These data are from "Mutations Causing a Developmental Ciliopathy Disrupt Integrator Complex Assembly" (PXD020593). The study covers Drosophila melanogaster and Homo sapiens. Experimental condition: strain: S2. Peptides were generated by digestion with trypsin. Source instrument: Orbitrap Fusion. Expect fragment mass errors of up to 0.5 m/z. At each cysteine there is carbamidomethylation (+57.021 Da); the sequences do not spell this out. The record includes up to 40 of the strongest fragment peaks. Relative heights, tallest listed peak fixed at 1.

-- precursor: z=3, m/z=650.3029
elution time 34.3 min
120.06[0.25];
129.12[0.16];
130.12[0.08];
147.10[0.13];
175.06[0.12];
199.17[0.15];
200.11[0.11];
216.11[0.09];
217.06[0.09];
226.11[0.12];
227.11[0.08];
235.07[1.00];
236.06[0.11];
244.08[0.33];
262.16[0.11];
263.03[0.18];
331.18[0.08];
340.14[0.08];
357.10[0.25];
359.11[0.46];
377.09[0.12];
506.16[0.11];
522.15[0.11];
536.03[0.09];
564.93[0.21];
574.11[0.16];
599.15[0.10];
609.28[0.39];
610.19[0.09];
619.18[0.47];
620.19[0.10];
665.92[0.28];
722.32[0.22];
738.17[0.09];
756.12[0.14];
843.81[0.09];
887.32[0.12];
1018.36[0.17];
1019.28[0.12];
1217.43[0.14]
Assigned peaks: 147.10 y1+, 262.16 y2+, 359.11 y3+, 522.15 y4+, 887.32 y7+, 1018.36 y8+, 340.14 y8+++, 574.11 y9++, 1217.43 y10+, 609.28 y10++, 722.32 y12++, 843.81 y14++, 263.03 b2+, 377.09 b3+, 506.16 b4+, 129.12 y1-H2O+, 244.08 y2-H2O+, 235.07 a2+, 619.18 y5+ or b5+, 665.92 y11++ or b11++, 120.06 immonium F, 1019.28 y8+ M+1
Assignment: DFNELIAQMMHPYPDK (0.99)
Elemental formula: C87H129N21O26S2
Calculated monoisotopic mass: 1947.8859 Da
Explained intensity: 71%
Organism: Drosophila melanogaster
Order taken from the database: D1-F2, M10-P12